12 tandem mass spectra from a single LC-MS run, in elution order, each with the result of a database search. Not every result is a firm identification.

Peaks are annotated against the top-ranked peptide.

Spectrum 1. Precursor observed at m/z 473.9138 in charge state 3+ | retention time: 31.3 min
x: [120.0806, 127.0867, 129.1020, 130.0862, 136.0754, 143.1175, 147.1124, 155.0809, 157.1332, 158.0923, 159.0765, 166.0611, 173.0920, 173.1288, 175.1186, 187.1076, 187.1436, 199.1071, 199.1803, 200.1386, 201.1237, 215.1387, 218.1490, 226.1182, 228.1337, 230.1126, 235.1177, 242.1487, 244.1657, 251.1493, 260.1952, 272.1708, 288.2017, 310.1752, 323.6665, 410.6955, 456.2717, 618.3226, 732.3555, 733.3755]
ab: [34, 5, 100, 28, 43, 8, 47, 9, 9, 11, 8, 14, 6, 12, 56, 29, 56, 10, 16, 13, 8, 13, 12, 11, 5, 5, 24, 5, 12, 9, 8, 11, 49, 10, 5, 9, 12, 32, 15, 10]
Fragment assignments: none
Putative IDs: unidentified

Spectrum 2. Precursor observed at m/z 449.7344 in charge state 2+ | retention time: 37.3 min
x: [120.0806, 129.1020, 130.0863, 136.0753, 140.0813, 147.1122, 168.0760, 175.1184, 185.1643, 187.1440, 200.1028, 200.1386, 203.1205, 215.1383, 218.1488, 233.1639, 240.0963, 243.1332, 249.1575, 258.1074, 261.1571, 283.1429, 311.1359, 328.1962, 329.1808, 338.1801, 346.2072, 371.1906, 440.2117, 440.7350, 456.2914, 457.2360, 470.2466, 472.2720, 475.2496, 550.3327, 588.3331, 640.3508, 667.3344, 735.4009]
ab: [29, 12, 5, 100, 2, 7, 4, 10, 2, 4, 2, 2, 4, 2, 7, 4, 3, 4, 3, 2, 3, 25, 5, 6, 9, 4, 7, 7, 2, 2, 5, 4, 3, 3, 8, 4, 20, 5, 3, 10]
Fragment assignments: y1 147.1122, y2 218.1488, y3 346.2072, y4 475.2496, y5 588.3331, y6 735.4009, b2 311.1359, y1-H2O 129.1020, y1-NH3 130.0863, y2-H2O 200.1386, y3-H2O 328.1962, y3-NH3 329.1808, y4-H2O 457.2360, a2 283.1429, p-H2O^2 440.7350, int(QA) 200.1028, int(LE-CO) 215.1383, int(FL-CO) 233.1639, int(EQ-H2O) 240.0963, int(LE) 243.1332, int(EQ) 258.1074, int(FL) 261.1571, int(LEQ) 371.1906, imm. F 120.0806, imm. Y 136.0753
Putative IDs:
* YFLEQAK [high, 98%]
Formula: C43H63N9O12
Protein match: Probable ATP-dependent RNA helicase DDX52 (Ddx52, Q8K301)
Residues the ladder does not order: none

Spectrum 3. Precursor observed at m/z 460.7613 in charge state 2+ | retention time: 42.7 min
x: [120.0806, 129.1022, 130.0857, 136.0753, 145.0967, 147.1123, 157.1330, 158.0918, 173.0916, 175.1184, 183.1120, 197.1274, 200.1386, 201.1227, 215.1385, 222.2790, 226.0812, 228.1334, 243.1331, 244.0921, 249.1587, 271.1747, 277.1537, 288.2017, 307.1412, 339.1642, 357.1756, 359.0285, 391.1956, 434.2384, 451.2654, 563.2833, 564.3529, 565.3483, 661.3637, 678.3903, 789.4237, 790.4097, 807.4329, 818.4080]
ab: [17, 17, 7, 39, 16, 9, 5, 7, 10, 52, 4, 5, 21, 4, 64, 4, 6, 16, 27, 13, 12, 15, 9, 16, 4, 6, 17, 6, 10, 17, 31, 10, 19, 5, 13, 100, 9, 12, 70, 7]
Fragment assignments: y1 175.1184, y2 288.2017, y3 451.2654, y4 564.3529, y5 678.3903, y6 807.4329, b2 243.1331, b3 357.1756, y1-NH3 158.0918, y2-NH3 271.1747, y3-NH3 434.2384, y5-NH3 661.3637, y6-H2O 789.4237, y6-NH3 790.4097, b3-H2O 339.1642, a2 215.1385, int(NI-CO) 200.1386, int(EN-H2O) 226.0812, int(NI) 228.1334, int(EN) 244.0921, int(IY-CO) 249.1587, int(IY) 277.1537, int(NIY) 391.1956, imm. Y 136.0753
Putative IDs:
* IENIYLR [fairly high, 95%]
Formula: C42H69N11O12
Residues the ladder does not order: none

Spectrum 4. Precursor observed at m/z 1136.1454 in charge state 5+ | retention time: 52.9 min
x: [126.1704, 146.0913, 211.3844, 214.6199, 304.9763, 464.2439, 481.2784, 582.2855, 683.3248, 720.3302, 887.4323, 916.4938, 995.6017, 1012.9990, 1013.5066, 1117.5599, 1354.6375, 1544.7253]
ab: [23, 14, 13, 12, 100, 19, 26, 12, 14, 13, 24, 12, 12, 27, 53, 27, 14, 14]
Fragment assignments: none
Putative IDs: no reliable match

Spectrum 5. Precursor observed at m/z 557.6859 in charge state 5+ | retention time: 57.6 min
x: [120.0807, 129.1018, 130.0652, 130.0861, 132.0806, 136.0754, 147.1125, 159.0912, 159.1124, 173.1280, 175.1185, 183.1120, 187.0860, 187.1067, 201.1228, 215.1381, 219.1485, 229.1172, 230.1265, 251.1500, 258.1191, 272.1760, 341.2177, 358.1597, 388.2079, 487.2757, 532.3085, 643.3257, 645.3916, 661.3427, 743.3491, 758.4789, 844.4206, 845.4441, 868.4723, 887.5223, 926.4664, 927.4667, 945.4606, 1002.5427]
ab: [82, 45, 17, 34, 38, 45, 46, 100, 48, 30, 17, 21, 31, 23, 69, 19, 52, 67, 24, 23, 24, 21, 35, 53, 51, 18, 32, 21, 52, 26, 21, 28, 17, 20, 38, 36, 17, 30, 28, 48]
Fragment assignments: none
Putative IDs: no reliable match

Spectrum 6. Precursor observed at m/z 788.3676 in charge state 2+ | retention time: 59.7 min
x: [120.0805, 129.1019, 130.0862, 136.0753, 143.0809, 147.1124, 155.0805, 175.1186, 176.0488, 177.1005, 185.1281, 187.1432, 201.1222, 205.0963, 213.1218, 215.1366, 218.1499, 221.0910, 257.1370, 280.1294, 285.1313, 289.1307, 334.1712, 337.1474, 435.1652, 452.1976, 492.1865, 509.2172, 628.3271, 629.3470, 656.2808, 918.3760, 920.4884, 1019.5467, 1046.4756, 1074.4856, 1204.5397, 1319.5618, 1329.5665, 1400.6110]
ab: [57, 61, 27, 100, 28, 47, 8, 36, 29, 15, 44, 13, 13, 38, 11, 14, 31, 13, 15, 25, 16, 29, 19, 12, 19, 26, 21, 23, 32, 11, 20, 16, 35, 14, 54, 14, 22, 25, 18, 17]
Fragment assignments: none
Putative IDs: not identified

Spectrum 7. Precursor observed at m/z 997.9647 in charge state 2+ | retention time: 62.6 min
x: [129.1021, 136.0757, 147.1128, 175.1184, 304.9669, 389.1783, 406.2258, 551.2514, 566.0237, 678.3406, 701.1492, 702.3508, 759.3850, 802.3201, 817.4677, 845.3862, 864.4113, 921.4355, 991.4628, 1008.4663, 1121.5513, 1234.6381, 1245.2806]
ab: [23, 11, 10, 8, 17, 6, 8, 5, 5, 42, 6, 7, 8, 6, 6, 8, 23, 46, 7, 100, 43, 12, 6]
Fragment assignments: none
Putative IDs: unknown

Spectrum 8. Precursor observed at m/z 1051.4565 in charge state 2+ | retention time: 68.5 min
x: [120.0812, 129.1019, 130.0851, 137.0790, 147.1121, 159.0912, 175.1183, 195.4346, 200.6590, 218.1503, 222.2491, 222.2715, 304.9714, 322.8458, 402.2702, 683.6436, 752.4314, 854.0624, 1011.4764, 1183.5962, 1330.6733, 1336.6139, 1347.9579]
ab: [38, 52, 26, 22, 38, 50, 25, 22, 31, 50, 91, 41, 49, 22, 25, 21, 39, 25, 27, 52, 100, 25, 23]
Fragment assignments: none
Putative IDs: no peptide assigned

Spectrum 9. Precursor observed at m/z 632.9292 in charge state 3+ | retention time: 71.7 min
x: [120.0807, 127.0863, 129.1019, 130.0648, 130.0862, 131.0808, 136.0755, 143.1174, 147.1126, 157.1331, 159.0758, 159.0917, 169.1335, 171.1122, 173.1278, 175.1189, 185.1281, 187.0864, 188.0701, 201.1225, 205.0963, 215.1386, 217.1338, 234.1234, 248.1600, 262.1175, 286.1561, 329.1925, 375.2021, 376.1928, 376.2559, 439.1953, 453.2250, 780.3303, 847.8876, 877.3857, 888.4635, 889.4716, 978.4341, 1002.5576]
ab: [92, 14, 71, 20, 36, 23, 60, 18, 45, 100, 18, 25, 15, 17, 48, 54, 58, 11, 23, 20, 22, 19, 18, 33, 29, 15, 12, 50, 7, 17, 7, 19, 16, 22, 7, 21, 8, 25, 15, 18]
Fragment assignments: none
Putative IDs: none found

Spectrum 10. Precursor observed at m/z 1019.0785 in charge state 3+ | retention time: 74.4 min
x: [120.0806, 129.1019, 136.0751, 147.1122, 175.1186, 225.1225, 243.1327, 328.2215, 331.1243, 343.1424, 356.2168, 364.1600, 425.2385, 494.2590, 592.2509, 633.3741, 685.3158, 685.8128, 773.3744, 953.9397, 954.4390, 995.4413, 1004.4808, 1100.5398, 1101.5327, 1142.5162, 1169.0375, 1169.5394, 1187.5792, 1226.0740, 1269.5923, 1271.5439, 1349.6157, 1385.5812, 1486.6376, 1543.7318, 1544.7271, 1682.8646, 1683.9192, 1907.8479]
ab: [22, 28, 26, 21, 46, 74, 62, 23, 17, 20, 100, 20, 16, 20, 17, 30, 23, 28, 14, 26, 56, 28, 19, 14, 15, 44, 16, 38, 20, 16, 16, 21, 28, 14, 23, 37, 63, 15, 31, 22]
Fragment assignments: none
Putative IDs: unassigned

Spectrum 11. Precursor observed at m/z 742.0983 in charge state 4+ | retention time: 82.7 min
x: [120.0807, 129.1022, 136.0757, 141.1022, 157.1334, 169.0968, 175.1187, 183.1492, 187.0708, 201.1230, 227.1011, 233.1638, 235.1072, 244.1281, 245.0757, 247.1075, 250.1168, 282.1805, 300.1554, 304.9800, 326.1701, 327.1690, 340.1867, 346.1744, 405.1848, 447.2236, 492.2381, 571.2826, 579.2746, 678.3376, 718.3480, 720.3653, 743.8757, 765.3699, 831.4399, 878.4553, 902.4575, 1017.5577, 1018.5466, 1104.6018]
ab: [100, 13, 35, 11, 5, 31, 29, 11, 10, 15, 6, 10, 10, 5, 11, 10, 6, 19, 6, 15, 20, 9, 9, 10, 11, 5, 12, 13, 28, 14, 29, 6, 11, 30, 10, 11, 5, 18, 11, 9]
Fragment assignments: none
Putative IDs: unknown

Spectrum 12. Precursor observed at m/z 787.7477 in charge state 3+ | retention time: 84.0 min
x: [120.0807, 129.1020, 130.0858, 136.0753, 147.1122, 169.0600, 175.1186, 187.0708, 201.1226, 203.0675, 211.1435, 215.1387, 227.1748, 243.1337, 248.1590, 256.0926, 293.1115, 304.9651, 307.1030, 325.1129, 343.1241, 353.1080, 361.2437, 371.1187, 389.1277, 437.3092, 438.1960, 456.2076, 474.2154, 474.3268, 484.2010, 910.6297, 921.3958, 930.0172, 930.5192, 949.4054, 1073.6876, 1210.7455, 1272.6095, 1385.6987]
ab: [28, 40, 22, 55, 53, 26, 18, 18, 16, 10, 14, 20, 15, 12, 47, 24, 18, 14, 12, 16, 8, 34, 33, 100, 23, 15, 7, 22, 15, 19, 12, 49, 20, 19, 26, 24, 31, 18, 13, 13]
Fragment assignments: none
Putative IDs: no peptide assigned

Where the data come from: The sample analysed here came from Mus musculus. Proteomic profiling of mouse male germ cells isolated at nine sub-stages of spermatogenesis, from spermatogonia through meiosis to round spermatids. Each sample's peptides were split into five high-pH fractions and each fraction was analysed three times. The sample: material: male germ cells; fraction: fraction 3. Enzyme used for proteolysis: trypsin. Acquisition details: instrument Q Exactive HF, fragmentation HCD.